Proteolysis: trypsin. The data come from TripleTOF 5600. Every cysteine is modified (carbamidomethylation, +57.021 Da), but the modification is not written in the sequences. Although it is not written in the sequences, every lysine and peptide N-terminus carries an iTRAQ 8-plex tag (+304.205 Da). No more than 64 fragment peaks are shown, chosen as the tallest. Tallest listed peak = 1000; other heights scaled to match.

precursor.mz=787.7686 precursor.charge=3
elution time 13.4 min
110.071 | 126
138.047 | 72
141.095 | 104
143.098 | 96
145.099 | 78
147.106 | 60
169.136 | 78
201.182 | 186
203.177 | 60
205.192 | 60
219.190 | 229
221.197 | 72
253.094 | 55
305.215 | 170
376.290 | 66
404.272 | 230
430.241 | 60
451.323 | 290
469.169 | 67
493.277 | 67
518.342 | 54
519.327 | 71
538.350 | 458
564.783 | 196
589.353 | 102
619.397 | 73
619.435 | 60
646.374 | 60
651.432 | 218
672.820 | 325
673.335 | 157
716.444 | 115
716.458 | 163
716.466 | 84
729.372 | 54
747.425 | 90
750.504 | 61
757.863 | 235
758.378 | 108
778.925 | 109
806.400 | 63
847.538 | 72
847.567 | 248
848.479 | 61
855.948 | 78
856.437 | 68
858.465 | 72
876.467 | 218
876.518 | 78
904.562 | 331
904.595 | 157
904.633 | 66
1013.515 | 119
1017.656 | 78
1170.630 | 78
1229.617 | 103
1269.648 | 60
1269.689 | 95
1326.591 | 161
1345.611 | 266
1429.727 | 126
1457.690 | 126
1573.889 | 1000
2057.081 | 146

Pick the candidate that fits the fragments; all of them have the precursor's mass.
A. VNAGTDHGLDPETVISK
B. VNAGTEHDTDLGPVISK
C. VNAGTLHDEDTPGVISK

Candidate B. Matched b and y ion counts: 10 for A, 21 for B and 14 for C.

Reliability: secure
Fragment matches:
mz,ion
110.071,imm H
253.094,internal HD
376.290,a1
451.323,y1
469.169,internal HDTD
538.350,y2
564.783,b8^2
589.353,b3
646.374,b4
651.432,y3
672.820,b10^2
729.372,b11^2
747.425,b5
750.504,y4
757.863,b12^2
806.400,b13^2
847.567,y5
848.479,a6
855.948,b14^2
858.465,y13^2
876.467,b6
904.562,y6
1013.515,b7
1017.656,y7
1229.617,b9
1429.727,a11
1457.690,b11